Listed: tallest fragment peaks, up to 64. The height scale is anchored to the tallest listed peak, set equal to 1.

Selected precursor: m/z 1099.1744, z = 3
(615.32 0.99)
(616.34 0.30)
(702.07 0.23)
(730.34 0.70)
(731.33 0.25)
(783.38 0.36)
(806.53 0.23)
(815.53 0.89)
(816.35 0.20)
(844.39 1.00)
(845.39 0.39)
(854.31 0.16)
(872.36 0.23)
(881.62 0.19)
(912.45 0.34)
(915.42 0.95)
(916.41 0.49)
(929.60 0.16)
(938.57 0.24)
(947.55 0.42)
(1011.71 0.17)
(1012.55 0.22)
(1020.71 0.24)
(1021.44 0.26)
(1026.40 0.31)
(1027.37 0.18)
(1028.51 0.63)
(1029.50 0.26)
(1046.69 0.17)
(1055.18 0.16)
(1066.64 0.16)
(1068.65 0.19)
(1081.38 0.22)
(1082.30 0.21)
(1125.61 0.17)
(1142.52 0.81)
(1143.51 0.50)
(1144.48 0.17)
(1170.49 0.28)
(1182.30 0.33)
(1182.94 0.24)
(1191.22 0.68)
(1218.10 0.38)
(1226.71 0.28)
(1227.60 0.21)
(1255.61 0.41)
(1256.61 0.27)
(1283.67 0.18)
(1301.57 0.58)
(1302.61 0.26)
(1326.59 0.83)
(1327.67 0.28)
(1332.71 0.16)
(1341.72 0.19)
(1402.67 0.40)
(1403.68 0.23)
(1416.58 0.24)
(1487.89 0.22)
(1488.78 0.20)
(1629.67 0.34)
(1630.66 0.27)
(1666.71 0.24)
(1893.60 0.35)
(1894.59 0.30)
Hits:
1) [TMTpro]-SDFEENGSMDNVC[Trioxidation]LFLNLANDPTIER, probability 0.85
Modifications: a TMTpro tag on the N-terminus and trioxidation on C13
Cleavages seen: 15 of 25
Protein's organism: Homo sapiens
Explained peaks: y5 at 615.32 | y5 isotope at 616.34 | y12 2+ at 702.07 | y6 at 730.34 | y6 isotope at 731.33 | b4 at 783.38 | y7 at 844.39 | y7 isotope at 845.39 | b5 at 912.45 | y8 at 915.42 | y8 isotope at 916.41 | b14-H2O 2+ at 938.57 | b14 2+ at 947.55 | b6 at 1026.40 | b6 isotope at 1027.37 | y9 at 1028.51 | y9 isotope at 1029.50 | b16-H2O 2+ at 1068.65 | b17-H2O 2+ or y10-NH3 at 1125.61 | y10 at 1142.52 | y10 isotope at 1143.51 | b8 at 1170.49 | b18 2+ at 1191.22 | b19 2+ at 1226.71 | y11 at 1255.61 | y11 isotope at 1256.61 | b20 2+ at 1283.67 | b9 at 1301.57 | b9 isotope at 1302.61 | y12 at 1402.67 | y12 isotope at 1403.68 | b10 at 1416.58 | b24-H2O 2+ at 1487.89 | b12 at 1629.67 | b12 isotope at 1630.66 | y14 at 1666.71 | b14 at 1893.60 | b14 isotope at 1894.59

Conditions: The material is from Homo sapiens. Sample details: material: retina (macular punch inferior to fovea); mixed in multiplex: post-mortem interval 12 h and 18 h, 7 donors; fraction: high pH fraction 21% acetonitrile. Protein digestion was performed with trypsin. Instrument used: Orbitrap Eclipse. Fragmentation used: CID. MS2 resolution: low (0.5 m/z tolerance).